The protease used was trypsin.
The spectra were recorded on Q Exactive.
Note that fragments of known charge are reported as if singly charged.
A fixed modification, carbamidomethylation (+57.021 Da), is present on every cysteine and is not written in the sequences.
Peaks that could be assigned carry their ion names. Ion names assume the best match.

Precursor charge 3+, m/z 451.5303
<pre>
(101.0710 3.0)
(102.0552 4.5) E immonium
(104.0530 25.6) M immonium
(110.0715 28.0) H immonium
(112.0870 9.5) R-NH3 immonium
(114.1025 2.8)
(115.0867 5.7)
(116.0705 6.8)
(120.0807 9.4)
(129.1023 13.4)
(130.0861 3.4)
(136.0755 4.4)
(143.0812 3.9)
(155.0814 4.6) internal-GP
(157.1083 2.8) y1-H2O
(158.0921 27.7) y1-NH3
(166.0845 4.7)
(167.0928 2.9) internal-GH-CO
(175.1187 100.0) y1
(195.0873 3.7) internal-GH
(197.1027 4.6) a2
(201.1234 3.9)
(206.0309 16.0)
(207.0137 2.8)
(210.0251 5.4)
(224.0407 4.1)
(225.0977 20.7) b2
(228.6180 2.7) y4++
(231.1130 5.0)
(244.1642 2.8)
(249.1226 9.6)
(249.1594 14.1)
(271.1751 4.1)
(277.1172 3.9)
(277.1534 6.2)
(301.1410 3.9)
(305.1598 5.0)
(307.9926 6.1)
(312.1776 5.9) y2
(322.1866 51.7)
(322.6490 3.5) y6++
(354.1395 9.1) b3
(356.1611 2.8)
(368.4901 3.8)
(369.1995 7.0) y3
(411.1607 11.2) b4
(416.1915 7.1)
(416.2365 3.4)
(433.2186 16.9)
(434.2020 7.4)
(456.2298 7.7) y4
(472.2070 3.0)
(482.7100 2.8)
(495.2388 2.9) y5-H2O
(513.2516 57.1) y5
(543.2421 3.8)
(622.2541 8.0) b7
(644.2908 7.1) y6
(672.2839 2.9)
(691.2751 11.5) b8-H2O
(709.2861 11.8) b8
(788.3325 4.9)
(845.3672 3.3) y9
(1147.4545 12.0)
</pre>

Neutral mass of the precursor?
1351.569 Da, which is the difference m/z − 1.00728 multiplied by 3.

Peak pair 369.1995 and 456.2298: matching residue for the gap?
The difference is 87.0303, which corresponds to serine (S), residue mass 87.0320.

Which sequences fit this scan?
  SHEGPGGSMGSGHR (99%)